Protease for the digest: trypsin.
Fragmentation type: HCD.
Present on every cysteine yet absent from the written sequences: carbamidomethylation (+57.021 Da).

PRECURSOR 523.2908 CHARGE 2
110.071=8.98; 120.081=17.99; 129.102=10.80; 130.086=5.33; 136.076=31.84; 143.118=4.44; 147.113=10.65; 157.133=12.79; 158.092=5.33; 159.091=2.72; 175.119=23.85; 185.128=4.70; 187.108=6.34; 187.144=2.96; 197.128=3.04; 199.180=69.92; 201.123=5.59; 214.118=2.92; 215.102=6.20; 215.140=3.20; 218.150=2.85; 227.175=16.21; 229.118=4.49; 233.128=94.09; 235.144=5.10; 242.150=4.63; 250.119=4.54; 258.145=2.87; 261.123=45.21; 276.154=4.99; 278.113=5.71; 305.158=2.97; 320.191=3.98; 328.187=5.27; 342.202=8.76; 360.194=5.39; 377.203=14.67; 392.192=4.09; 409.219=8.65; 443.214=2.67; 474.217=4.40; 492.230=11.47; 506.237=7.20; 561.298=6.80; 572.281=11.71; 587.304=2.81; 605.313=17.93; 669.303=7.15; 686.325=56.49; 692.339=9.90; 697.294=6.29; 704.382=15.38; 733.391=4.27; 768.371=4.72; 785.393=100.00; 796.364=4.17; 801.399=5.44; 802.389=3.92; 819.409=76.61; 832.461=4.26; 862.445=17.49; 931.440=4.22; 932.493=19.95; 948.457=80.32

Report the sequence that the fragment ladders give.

With a charge of 2+, the precursor at m/z 523.2908 amounts to 1044.567 Da as a neutral molecule.

y series, read from the C-terminus, starting from water plus a proton (19.018):
y1 147.113: +128.095 = K
y2 276.154: +129.041 = E
y3 377.203: +101.049 = T
y4 492.230: +115.027 = D
y5 605.313: +113.083 = L/I
y6 704.382: +99.069 = V
y7 819.409: +115.027 = D
y8 932.493: +113.084 = L/I
Mass difference, last y ion to MH+: 113.08 = L/I

b series (read from the N-terminus; start 1.007, a proton):
b2 227.175: +226.168 = perhaps L/I + L/I
b3 342.202: +115.027 = D

The spectrum is assigned to LLDVLDTEK, calculated mass 1044.570 Da. Note that the steps do not separate L from I.

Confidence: 99%
Ion assignments: y1 at 147.11 | y2 at 276.15 | y3 at 377.20 | y4 at 492.23 | y5 at 605.31 | y6 at 704.38 | y7 at 819.41 | y8 at 932.49 | b2 at 227.18 | b3 at 342.20 | y1-H2O at 129.10 | y1-NH3 at 130.09 | y2-H2O at 258.15 | y4-H2O at 474.22 | y5-H2O at 587.30 | y7-H2O at 801.40 | y7-NH3 at 802.39 | a2 at 199.18 | int LDV at 328.19 | int DVLD at 443.21